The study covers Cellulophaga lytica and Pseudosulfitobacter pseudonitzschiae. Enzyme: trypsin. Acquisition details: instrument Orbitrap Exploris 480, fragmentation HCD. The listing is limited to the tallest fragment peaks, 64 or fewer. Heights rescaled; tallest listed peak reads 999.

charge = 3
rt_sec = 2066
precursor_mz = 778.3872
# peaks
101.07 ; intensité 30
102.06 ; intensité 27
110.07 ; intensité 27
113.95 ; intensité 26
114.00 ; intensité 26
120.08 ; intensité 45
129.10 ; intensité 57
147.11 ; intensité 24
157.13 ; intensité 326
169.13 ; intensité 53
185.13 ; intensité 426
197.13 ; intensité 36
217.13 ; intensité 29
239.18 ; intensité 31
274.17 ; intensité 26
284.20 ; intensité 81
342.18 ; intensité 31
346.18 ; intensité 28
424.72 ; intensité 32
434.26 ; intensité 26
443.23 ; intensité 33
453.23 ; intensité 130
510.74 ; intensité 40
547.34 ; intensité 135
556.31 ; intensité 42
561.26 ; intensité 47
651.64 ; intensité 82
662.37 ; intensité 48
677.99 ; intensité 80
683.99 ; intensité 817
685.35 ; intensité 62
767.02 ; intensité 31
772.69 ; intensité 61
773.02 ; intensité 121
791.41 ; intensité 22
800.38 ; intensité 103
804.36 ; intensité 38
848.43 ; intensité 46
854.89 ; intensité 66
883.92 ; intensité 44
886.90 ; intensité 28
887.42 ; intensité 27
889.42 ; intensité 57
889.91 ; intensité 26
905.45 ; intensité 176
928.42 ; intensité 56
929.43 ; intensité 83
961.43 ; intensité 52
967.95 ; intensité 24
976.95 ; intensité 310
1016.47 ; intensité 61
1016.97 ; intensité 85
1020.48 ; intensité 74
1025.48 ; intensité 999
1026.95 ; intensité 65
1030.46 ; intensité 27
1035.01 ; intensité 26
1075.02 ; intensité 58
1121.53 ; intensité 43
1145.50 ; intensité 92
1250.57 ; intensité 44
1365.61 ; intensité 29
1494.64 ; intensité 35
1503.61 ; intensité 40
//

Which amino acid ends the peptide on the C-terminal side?
That is lysine (K).

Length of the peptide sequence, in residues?
21 residues in total.

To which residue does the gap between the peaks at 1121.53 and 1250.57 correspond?
Measured gap 129.04 versus residue mass 129.04: a match to glutamate (E).

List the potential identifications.
AIVPPFTIEDETDGGEDLRMK
ID confidence: 0.99

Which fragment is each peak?
- 102.06: imm. E
- 120.08: imm. F
- 129.10: y1-H2O
- 147.11: y1
- 157.13: a2
- 169.13: internal VP-CO
- 185.13: b2
- 197.13: internal VP
- 274.17: y4^2+
- 284.20: b3
- 342.18: internal PPF
- 346.18: internal PFT
- 424.72: y7^2+
- 434.26: y3
- 443.23: internal PPFT
- 453.23: y8^2+
- 510.74: y9^2+
- 547.34: y4
- 556.31: internal PPFTI
- 561.26: y10^2+
- 662.37: y5
- 683.99: y18^3+
- 685.35: internal PPFTIE
- 791.41: y6
- 804.36: y14^2+
- 848.43: y7
- 854.89: y15^2+
- 905.45: y8
- 928.42: y16^2+
- 967.95: y17-H2O^2+
- 976.95: y17^2+
- 1016.47: y18-H2O^2+
- 1016.97: y18-NH3^2+
- 1020.48: y9
- 1025.48: y18^2+
- 1075.02: y19^2+
- 1121.53: y10
- 1250.57: y11
- 1365.61: y12
- 1494.64: y13